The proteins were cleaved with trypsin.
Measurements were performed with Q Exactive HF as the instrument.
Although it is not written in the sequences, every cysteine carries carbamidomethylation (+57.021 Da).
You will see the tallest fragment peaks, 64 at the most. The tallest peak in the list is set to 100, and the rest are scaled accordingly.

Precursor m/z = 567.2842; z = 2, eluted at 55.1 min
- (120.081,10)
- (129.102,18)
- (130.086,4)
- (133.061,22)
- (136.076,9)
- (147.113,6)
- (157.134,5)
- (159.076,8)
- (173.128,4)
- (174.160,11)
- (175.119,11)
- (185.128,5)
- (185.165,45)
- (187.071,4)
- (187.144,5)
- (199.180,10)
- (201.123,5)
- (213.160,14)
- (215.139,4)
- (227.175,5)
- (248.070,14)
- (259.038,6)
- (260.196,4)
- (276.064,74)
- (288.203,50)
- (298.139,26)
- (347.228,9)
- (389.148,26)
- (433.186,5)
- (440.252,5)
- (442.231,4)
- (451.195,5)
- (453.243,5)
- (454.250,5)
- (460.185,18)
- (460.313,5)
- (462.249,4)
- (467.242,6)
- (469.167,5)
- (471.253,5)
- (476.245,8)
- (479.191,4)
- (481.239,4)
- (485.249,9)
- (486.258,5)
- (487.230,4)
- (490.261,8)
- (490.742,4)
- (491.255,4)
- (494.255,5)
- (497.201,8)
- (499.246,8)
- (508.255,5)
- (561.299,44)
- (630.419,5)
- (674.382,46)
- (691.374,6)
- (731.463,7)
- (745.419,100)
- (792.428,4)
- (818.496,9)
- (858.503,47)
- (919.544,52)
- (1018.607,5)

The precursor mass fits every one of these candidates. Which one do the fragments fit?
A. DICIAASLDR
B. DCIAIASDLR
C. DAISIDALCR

DCIAIASDLR, candidate B. The number of matched b and y ions is 5 for A, 10 for B and 2 for C.

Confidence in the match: 99%
Annotated peaks: 157.13 int. IA-CO | 159.08 int. AS | 175.12 y1 | 185.13 int. IA | 248.07 a2 | 276.06 b2 | 288.20 y2 | 389.15 b3 | 460.19 b4 | 490.26 y4 | 561.30 y5 | 674.38 y6 | 745.42 y7 | 858.50 y8